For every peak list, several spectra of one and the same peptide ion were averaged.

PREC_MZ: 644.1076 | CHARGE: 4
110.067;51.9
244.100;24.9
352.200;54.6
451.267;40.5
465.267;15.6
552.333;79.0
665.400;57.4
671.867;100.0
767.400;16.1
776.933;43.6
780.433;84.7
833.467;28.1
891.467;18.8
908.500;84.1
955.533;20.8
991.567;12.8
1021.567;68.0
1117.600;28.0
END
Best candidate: ITHIVSIHESPQPLLQDITYLR - 90%
PTMs: none | Formula: C117H189N31O34 | Theoretical neutral mass: 2572.4013 Da | From protein: Dual specificity protein phosphatase 15 (Dusp15, B4F7B7) | Position in protein: 31-52 | Stretches of unproven order: I1-H3, I4-S10, P11-Q12, P13-L14, Y20-R22
Ions assigned:
* 352.200 = b3
* 451.267 = y3
* 552.333 = y4
* 665.400 = y5
* 671.867 = b12++
* 776.933 = b14++
* 780.433 = y6
* 833.467 = b15++
* 891.467 = y7-NH3
* 908.500 = y7
* 1021.567 = y8
* 1117.600 = b10

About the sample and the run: Organism: Rattus norvegicus. How were the ions fragmented? By CID.